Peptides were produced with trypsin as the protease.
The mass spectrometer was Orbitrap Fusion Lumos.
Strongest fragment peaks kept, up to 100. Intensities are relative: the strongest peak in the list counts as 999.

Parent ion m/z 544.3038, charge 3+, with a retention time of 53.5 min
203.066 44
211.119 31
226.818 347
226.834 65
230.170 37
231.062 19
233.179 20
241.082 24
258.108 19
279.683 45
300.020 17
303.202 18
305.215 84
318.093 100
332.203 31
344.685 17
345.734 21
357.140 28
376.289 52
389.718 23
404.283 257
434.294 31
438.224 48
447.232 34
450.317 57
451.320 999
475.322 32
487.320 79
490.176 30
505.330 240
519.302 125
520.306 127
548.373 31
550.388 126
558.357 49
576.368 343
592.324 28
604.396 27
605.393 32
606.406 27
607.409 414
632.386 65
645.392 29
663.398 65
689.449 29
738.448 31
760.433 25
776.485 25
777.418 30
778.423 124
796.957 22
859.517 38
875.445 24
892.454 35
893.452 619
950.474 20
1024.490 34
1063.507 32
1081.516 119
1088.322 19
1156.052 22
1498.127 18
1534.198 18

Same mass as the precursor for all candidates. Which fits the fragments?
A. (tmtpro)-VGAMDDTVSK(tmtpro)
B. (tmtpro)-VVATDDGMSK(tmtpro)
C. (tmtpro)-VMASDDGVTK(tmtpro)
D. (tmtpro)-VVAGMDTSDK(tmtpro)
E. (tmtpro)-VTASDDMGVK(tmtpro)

Candidate E, (tmtpro)-VTASDDMGVK(tmtpro). In terms of matched b and y ions, the counts are 4 for A, 2 for B, 2 for C, 2 for D and 12 for E.

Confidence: firm, 99%
Annotated peaks: [(203.066, "int. SD"), (231.062, "int. DD"), (305.215, "cleaved tag"), (318.093, "int. SDD"), (376.289, "a_1"), (404.283, "b_1"), (434.294, "y_1-NH3"), (451.320, "y_1"), (487.320, "b_2-H2O"), (505.330, "b_2"), (548.373, "a_3"), (550.388, "y_2"), (558.357, "b_3-H2O"), (576.368, "b_3"), (607.409, "y_3"), (645.392, "b_4-H2O"), (663.398, "b_4"), (738.448, "y_4"), (778.423, "b_5"), (875.445, "b_6-H2O"), (893.452, "b_6"), (1024.490, "b_7"), (1063.507, "b_8-H2O"), (1081.516, "b_8")]